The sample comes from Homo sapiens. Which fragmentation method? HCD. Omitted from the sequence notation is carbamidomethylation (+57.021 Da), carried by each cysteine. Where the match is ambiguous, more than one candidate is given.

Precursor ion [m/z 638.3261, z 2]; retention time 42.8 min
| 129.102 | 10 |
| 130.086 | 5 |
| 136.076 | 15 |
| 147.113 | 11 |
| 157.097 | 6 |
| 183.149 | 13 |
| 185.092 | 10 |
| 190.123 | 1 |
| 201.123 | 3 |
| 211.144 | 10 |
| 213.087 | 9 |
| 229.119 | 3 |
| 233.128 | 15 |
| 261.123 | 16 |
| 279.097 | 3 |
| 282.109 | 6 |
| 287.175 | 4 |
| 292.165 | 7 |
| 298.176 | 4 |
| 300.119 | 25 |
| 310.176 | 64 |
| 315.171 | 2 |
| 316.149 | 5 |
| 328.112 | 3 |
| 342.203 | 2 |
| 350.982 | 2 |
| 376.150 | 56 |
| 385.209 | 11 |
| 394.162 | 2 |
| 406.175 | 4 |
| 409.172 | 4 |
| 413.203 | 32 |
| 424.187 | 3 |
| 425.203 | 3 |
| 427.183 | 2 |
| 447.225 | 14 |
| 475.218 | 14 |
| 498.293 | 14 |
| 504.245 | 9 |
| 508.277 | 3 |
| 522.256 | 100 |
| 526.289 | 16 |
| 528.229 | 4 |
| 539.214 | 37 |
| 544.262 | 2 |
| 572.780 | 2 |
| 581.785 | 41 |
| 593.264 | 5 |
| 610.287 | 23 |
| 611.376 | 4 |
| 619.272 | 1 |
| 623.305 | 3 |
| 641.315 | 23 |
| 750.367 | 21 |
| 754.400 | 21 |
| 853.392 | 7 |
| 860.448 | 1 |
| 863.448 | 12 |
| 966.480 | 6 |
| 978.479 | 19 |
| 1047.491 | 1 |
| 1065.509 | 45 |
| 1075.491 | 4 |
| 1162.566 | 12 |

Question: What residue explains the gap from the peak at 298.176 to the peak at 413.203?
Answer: The separation is 115.027, consistent with aspartate (D) at residue mass 115.027.

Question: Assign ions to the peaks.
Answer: 147.113 (y(1) +K) | 310.176 (y(2) +Y) | 425.203 (y(3) +D) | 522.256 (y(4) +P) | 750.367 (y(6) +ID) | 863.448 (y(7) +L) | 978.479 (y(8) +D) | 1065.509 (y(9) +S) | 1162.566 (y(10) +P) | 581.785 (y(10)++) | 211.144 (b(2) +LP) | 298.176 (b(3) +S) | 413.203 (b(4) +D) | 526.289 (b(5) +L) | 754.400 (b(7) +ID) | 966.480 (b(9) +PD) | 129.102 (y(1)-H2O) | 130.086 (y(1)-NH3) | 292.165 (y(2)-H2O) | 504.245 (y(4)-H2O) | 619.272 (y(5)-H2O) | 1047.491 (y(9)-H2O) | 572.780 (y(10)-H2O++) | 508.277 (b(5)-H2O) | 183.149 (a(2)) | 385.209 (a(4)) | 498.293 (a(5)) | 157.097 (int. PS-CO) | 185.092 (int. PS) | 201.123 (int. DL-CO) | 213.087 (int. DP) | 229.119 (int. DL) | 279.097 (int. DY) | 282.109 (int. PSD-H2O) | 300.119 (int. PSD) | 316.149 (int. SDL) | 328.112 (int. DPD) | 342.203 (int. DLI) | 376.150 (int. PDY) | 641.315 (int. PSDLID) | 136.076 (imm Y)

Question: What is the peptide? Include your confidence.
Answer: LPSDLIDPDYK (confidence 0.99)

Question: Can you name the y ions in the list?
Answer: y1, y2, y3, y4, y6, y7, y8, y9 and y10.

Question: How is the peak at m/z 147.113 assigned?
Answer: m/z: 147.113 | Ion: y(1) | Description: the last residue (K), charge 1+

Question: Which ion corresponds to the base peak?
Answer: The peak at m/z 522.256 comes from y(4), that is, the last 4 residues (PDYK), charge 1+.